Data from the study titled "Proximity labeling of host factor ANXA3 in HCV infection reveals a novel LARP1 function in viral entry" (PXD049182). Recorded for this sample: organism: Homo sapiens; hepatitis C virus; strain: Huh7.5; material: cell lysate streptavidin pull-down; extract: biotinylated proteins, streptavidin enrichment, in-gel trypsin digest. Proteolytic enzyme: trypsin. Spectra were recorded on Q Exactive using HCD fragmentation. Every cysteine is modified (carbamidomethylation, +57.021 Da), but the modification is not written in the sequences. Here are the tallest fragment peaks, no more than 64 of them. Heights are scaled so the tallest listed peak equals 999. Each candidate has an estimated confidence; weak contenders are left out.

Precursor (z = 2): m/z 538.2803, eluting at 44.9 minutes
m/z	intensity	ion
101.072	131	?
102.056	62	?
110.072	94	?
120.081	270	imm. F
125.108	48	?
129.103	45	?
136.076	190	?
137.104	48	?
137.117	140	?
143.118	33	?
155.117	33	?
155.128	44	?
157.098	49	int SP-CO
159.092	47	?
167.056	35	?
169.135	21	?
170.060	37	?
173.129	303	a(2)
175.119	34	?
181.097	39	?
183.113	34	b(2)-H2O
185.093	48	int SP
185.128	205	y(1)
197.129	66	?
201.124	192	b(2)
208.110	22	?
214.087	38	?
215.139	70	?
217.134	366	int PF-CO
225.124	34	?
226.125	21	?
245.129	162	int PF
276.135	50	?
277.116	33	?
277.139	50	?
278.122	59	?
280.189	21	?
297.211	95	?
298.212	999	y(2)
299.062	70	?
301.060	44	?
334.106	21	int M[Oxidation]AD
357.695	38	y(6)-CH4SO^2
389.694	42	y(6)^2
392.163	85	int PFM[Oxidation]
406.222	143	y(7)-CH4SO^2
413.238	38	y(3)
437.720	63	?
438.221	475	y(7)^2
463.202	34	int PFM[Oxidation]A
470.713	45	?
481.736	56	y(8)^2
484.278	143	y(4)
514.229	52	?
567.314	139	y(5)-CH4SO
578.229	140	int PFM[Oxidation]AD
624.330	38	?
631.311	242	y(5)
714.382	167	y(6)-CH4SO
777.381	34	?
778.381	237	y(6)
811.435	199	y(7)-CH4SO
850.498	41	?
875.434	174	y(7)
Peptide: LSPFM[Oxidation]ADIR[Label:13C(6)15N(4)] (very high, 99%)
Molecular formula: C41[13C]6H76N8[15N]4O14S | Calculated monoisotopic mass: 1074.5407 Da | Precursor mass error: +4.9 ppm | Neutral mass: 1074.546 Da